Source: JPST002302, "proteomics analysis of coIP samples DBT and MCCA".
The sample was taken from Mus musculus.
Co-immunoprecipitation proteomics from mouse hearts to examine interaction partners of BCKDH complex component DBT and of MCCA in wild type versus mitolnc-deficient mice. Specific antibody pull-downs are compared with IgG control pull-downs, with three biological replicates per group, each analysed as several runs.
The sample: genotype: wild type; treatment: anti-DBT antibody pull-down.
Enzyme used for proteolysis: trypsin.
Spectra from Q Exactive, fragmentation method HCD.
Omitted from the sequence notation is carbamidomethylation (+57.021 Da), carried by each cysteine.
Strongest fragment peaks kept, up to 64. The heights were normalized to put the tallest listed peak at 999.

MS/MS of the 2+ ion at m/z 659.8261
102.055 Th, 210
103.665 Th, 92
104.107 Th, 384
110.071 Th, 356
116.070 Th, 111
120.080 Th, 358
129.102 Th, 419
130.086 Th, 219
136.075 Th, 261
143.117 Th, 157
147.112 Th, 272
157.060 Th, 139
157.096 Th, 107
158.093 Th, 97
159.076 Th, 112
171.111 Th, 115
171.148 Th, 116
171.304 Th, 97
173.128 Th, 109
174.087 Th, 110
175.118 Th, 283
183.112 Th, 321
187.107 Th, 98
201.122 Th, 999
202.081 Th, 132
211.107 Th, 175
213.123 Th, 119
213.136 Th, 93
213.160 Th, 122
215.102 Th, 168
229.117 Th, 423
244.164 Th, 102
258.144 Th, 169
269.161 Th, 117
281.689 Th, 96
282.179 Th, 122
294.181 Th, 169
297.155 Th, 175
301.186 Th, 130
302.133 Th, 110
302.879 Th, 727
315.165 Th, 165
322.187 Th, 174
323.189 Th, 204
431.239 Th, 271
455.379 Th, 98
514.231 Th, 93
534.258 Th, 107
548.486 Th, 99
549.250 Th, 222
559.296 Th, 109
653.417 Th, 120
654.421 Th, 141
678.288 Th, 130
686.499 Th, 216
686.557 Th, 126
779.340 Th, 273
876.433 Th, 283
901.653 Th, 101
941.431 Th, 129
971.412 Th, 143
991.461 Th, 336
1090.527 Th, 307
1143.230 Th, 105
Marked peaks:
- y1 +K, 147.112
- y2 +F, 294.181
- y3 +H, 431.239
- y4 +Q, 559.296
- y7 +SMV, 876.433
- y8 +D, 991.461
- y9 +V, 1090.527
- b2 +EV, 229.117
- y1-H2O, 129.102
- y1-NH3, 130.086
- b2-H2O, 211.107
- a1, 102.055
- a2, 201.122
- int VDS, 302.133
- Imm-H, 110.071
- Imm-F, 120.080
Potential peptides:
1. EVVDSMVQHFK - 99%
Modifications: none
Molecular formula: C58H91N15O18S
Share of listed intensity explained: 40%
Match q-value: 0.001
Protein's organism: Mus musculus
Residues whose order the peaks leave open: E1-V2, S5-V7